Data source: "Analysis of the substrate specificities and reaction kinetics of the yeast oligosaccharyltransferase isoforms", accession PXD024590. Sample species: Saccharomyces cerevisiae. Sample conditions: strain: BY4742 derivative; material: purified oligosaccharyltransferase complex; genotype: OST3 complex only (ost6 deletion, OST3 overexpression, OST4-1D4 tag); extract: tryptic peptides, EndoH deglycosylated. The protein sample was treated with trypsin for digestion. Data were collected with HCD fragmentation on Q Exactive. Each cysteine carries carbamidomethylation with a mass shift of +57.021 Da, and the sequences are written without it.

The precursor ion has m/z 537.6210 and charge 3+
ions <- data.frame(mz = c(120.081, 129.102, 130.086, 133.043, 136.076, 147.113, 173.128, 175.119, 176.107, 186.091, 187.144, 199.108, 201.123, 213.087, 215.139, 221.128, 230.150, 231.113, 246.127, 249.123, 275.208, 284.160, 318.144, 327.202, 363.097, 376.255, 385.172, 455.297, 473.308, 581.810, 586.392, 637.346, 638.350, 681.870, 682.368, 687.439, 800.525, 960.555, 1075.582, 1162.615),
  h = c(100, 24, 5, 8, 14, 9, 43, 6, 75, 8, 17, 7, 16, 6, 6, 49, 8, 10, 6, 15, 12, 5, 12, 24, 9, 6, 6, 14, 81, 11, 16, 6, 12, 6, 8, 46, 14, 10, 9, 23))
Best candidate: FTSLSDCITLPTKK
Confidence in the match: very strong
Elemental formula: C71H119N17O23S | Matched intensity: 83% | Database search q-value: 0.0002 | Protein: Endoplasmic reticulum mannosyl-oligosaccharide 1,2-alpha-mannosidase (MNS1, P32906) | Species: Saccharomyces cerevisiae | Observed mass: 1609.841 Da
Annotation: 147.113 = y1, 275.208 = y2, 376.255 = y3, 473.308 = y4, 586.392 = y5, 687.439 = y6, 800.525 = y7, 960.555 = y8, 1075.582 = y9, 1162.615 = y10, 581.810 = y10^2, 638.350 = y11^2, 681.870 = y12^2, 249.123 = b2, 129.102 = y1-H2O, 130.086 = y1-NH3, 455.297 = y4-H2O, 231.113 = b2-H2O, 318.144 = b3-H2O, 221.128 = a2, 173.128 = int SL-CO, 187.144 = int IT-CO, 199.108 = int PT, 201.123 = int SL, 215.139 = int IT, 230.150 = int TK, 327.202 = int PTK, 363.097 = int SDC, 120.081 = imm F, 133.043 = imm C(cam), 682.368 = y12^2 13C